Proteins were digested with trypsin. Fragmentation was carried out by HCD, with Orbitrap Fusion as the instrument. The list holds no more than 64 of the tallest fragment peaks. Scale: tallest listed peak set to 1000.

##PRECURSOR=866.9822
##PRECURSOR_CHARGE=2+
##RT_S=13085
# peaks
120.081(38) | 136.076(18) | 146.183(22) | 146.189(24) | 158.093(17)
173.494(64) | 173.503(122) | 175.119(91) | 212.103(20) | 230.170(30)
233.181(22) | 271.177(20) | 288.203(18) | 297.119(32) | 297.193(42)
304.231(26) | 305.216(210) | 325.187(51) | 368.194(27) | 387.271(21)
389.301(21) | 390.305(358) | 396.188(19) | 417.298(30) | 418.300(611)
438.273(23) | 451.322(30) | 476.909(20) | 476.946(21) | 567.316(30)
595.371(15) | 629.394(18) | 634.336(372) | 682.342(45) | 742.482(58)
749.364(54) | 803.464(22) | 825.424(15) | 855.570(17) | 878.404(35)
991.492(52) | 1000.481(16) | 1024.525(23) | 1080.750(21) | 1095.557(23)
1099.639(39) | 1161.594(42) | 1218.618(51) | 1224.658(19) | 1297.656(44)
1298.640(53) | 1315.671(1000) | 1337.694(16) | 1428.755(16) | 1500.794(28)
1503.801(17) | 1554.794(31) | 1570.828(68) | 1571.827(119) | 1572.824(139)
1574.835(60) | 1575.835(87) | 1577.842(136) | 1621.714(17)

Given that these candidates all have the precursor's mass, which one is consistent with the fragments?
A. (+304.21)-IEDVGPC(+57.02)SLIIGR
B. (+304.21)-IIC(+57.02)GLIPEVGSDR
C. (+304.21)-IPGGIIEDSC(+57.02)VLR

Option C. Matching the b and y ions to the spectrum gives 3 for A, 3 for B and 15 for C.

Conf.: 0.99
Fragment annotation: {"175.119": "y1 +R", "288.203": "y2 +L", "387.271": "y3 +V", "634.336": "y5 +SC(+57.02)", "749.364": "y6 +D", "878.404": "y7 +E", "991.492": "y8 +I", "1161.594": "y10 +GI", "1218.618": "y11 +G", "1315.671": "y12 +P", "418.300": "b1 +(+304.21)-I", "629.394": "b4 +PGG", "742.482": "b5 +I", "855.570": "b6 +I", "1099.639": "b8 +ED", "158.093": "y1-NH3", "271.177": "y2-NH3", "1297.656": "y12-H2O", "1298.640": "y12-NH3", "390.305": "a1", "212.103": "internal PGG", "325.187": "internal PGGI", "438.273": "internal PGGII", "567.316": "internal PGGIIE", "305.216": "cleaved tag"}